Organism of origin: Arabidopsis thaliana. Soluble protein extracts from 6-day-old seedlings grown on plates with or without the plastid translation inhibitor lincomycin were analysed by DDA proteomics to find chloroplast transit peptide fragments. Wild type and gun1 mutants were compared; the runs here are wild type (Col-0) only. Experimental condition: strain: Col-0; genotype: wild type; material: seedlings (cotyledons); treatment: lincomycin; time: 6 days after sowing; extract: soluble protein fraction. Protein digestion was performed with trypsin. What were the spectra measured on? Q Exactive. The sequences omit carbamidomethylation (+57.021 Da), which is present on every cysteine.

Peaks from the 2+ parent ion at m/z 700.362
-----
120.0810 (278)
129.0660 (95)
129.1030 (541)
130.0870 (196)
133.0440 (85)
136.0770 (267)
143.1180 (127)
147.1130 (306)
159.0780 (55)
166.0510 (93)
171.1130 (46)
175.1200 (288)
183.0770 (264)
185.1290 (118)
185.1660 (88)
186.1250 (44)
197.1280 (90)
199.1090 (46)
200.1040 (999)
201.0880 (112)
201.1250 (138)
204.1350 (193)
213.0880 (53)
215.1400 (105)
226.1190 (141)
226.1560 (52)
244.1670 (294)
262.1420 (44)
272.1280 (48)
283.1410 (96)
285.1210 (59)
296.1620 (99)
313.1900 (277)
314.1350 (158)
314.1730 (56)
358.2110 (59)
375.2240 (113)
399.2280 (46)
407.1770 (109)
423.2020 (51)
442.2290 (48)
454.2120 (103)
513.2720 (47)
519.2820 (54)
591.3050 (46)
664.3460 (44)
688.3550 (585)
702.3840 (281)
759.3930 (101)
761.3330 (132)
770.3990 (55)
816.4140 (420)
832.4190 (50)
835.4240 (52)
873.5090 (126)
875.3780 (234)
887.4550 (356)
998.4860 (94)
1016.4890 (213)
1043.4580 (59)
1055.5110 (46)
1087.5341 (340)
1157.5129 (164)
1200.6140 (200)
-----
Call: AQIAEAGAPTDIS(+27.99)K (prob. 0.90)
PTMs: formylation on S13; Molecular formula: C59H98N16O23; Intensity explained: 60%; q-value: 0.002
Matched peaks: 129.0660 (AG internal); 129.1030 (y1-18); 130.0870 (y1-17); 147.1130 (y1); 171.1130 (PT-28 internal); 183.0770 (b2-17); 185.1290 (IA internal); 199.1090 (PT internal); 200.1040 (b2); 201.0880 (AE internal); 226.1190 (GAP internal); 262.1420 (y2); 272.1280 (AEA internal); 296.1620 (b3-17); 313.1900 (b3); 314.1350 (PTD internal); 314.1730 (IAE internal); 375.2240 (y3); 442.2290 (QIAE internal); 513.2720 (b5); 591.3050 (y5); 688.3550 (y6); 759.3930 (y7); 816.4140 (y8); 887.4550 (y9); 998.4860 (y10-18); 1016.4890 (y10); 1087.5341 (y11); 1200.6140 (y12)